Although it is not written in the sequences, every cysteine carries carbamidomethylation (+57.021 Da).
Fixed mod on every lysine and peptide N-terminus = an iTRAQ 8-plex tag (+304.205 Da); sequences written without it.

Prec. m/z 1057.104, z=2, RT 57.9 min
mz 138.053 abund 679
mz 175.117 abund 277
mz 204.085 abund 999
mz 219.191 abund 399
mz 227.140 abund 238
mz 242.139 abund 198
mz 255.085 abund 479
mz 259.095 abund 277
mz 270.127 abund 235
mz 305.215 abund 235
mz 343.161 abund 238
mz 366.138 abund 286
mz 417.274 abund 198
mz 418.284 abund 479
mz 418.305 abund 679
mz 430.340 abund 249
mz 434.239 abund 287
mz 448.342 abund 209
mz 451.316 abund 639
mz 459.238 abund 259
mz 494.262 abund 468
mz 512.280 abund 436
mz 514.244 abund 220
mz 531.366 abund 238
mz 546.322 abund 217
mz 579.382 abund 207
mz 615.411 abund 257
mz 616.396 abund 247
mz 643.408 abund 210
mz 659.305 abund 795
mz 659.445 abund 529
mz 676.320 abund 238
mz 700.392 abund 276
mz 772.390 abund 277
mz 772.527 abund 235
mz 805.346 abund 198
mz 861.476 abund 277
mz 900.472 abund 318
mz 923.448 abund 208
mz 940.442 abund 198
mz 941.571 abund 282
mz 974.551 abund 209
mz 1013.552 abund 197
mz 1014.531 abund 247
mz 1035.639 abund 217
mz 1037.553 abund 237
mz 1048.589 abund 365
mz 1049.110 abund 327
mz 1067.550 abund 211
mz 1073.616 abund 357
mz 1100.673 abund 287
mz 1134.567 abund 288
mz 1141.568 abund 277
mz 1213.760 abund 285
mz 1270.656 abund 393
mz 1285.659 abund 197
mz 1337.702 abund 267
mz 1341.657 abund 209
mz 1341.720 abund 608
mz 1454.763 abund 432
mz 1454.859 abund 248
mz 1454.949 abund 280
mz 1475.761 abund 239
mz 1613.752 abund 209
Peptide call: IIQLAEQIGALPEEER, probability 99%
Modified residues: only the fixed ones
Molecular formula: C86[13C]7H157N24[15N]O30
Calculated monoisotopic mass: 2112.1733 Da
Intensity explained: 24%
Bond coverage: 9 of 15
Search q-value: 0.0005
Order taken from the database: I2-Q3, E6-Q7, G9-A10, P12-E15
Ion assignments:
m/z 175.117: y1
m/z 305.215: whole tag
m/z 418.305: b1
m/z 659.305: y5
m/z 659.445: b3
m/z 772.390: y6
m/z 772.527: b4
m/z 1048.589: parent-NH3^2+
m/z 1100.673: b7
m/z 1213.760: b8
m/z 1270.656: y11
m/z 1341.657: y12
m/z 1454.763: y13

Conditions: This one is from Arachis hypogaea. Conditions of this sample: run type: fraction series; material: shell; extract: high-pH reversed-phase peptide fraction; itraq channels: mixed treatment conditions. The digesting enzyme was trypsin. Instrument = TripleTOF 5600.